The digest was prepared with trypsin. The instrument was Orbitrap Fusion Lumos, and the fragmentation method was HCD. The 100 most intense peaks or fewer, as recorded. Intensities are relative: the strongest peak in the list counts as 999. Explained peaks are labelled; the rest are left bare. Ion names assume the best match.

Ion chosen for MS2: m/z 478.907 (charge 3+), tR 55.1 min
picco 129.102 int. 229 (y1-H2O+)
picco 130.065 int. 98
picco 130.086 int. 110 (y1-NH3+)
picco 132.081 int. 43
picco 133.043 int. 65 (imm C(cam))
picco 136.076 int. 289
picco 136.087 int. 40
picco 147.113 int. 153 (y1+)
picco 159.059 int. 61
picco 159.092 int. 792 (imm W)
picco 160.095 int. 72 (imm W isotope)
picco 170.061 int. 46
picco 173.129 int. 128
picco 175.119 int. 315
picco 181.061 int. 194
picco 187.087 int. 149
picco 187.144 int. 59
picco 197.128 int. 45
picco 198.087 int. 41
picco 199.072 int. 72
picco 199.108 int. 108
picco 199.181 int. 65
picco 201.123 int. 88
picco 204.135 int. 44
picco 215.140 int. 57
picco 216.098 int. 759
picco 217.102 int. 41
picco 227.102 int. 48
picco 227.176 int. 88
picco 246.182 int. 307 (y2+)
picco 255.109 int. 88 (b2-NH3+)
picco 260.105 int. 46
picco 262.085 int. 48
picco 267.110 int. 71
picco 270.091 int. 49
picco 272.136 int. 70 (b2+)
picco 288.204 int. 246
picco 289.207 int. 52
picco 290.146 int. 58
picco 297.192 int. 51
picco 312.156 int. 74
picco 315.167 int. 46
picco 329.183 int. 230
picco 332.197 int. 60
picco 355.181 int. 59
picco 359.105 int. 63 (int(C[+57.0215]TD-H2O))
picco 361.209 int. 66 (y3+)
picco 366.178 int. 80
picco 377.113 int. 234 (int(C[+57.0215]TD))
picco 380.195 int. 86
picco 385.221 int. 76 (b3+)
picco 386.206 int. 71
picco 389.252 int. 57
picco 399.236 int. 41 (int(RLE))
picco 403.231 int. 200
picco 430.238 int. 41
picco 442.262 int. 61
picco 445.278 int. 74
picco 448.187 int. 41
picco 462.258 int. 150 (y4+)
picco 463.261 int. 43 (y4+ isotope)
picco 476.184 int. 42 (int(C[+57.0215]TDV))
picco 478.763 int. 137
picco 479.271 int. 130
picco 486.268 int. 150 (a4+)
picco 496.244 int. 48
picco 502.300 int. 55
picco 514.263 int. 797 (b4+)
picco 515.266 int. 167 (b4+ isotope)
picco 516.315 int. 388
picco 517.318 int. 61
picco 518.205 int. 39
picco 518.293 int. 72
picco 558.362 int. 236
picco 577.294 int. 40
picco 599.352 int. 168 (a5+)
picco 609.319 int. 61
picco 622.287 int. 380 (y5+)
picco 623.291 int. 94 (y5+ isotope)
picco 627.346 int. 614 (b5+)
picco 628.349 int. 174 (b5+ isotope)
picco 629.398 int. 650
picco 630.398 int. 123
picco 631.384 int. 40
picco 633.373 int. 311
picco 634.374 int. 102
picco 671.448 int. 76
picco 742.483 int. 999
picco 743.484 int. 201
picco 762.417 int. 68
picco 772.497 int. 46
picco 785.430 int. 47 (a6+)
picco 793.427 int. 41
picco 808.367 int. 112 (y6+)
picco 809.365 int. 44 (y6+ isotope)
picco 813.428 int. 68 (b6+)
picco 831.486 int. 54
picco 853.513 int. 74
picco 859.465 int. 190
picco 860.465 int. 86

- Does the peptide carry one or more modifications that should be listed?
  Yes (carbamidomethylation on C7).

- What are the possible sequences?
  DRLELWC[+57.0215]TDVK, probability 99%
Likely co-fragmented peptide: SQLLILDR (2+, m/z 479.29): y1+ 175.119, b2+ 216.098, y2+ 290.146, b3+ 329.183, y3+ 403.231, y4+ 516.315, y5+ 629.398, y6+ 742.483